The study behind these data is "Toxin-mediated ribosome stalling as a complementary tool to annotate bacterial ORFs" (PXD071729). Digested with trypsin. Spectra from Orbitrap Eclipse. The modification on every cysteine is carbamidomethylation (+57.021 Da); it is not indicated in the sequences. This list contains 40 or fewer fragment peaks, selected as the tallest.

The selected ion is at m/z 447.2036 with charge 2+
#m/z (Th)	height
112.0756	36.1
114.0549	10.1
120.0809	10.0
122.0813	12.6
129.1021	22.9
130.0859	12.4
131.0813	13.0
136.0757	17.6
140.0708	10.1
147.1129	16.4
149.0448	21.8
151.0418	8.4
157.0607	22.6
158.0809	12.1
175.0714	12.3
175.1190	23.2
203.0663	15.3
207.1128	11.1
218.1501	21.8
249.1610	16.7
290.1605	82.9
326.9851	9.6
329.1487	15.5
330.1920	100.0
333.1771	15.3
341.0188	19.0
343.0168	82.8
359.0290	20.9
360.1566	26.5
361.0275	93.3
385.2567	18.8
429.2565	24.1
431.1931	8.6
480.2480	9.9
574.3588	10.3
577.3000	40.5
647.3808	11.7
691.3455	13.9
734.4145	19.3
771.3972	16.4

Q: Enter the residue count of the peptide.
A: Its length is 8 residues.

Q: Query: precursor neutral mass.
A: 892.393 Da, found by subtracting 1.00728 from the m/z and multiplying the difference by 2.

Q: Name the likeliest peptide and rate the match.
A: SDNPFDAK (0.99)

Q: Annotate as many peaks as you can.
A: 577.3000 [y5], 129.1021 [y1-H2O], 218.1501 [y2], 147.1129 [y1], 333.1771 [y3], 203.0663 [b2], 691.3455 [y6], 130.0859 [y1-NH3], 175.0714 [a2], 120.0809 [immonium F], 480.2480 [y4]

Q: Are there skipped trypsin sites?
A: No, none.

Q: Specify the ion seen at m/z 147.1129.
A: m/z 147.1129 is identified as y1, representing the last residue (K), charge 1+.

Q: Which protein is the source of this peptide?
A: 1,4-dihydroxy-2-naphthoyl-CoA synthase (menB, P9WNP5), residues 16 to 23.